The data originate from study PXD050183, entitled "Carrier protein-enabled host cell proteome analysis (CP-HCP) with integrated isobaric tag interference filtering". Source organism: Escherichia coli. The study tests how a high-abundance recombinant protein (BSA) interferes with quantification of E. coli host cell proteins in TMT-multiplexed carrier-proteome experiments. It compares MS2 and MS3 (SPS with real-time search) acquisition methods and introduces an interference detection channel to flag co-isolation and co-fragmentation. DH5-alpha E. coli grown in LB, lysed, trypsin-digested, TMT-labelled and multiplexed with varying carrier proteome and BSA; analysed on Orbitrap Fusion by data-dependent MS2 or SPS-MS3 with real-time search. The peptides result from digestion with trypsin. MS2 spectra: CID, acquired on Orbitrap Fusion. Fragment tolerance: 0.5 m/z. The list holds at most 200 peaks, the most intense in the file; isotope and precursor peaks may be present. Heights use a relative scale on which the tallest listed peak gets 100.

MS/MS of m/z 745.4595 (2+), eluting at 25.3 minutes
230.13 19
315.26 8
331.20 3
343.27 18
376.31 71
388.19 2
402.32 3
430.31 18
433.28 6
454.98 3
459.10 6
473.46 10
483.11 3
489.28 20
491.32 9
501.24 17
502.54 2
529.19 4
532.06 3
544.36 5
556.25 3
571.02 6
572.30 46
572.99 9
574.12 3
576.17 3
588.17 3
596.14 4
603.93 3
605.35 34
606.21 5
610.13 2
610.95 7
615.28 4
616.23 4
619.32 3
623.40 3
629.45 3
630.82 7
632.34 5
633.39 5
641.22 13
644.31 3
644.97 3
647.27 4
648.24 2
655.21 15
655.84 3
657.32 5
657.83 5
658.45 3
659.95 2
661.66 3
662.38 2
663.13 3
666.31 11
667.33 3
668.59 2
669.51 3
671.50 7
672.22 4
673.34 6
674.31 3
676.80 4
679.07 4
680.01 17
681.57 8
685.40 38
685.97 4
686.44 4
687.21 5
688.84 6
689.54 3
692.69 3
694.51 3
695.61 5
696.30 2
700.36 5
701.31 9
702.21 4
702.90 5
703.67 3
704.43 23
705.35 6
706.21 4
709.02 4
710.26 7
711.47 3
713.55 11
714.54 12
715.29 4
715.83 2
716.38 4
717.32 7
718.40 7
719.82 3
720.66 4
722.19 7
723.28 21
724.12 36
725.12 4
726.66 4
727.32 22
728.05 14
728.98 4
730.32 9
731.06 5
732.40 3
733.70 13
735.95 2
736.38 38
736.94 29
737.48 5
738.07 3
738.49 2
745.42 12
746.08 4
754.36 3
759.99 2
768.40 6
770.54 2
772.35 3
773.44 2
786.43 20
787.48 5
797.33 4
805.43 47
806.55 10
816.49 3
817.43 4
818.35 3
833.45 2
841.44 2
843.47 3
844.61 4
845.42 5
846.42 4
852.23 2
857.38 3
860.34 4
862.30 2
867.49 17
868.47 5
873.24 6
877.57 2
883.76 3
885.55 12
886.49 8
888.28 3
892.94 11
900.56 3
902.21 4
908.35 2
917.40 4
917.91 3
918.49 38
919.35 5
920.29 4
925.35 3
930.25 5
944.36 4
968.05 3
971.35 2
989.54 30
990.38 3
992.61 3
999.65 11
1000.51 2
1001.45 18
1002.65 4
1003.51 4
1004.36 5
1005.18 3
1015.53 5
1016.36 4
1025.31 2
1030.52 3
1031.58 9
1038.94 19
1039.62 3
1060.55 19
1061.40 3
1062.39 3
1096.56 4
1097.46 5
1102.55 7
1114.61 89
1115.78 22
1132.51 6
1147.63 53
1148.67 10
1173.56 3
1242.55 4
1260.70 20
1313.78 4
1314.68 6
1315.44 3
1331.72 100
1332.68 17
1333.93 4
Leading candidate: (+229.16)-LSAAITVNDK(+229.16)
Chance of being right: 0.99
Competing matches: n/a
Modifications: a TMT 6/10/11-plex tag on the N-terminus and a TMT 6/10/11-plex tag on K10 | Calculated monoisotopic mass: 1488.8917 Da | Precursor error: +8.5 ppm | Share of listed intensity explained: 42% | Protein: Uncharacterized lipoprotein YbaY (ybaY, P77717) | Protein positions: 118-127 | Protein's organism: Escherichia coli | Peptide ends: one end was not made by the enzyme
Explained peaks:
mz,ion
1114.61,b9
376.31,y1
1147.63,y9
805.43,y5
572.30,b4
736.38,precursor-H2O++
685.40,b5
918.49,y6
605.35,y3
989.54,y7
704.43,y4
1115.78,b9 isotope
786.43,b6
1060.55,y8
430.31,b2
343.27,b1
867.49,b7-H2O
501.24,b3
885.55,b7
999.65,b8
1148.67,y9 isotope
806.55,y5 isotope
491.32,y2
315.26,a1
886.49,b7 isotope
705.35,y4 isotope
868.47,b7-H2O isotope
544.36,a4
919.35,y6 isotope
606.21,y3 isotope
1096.56,b9-H2O
990.38,y7 isotope
1061.40,y8 isotope
1000.51,b8 isotope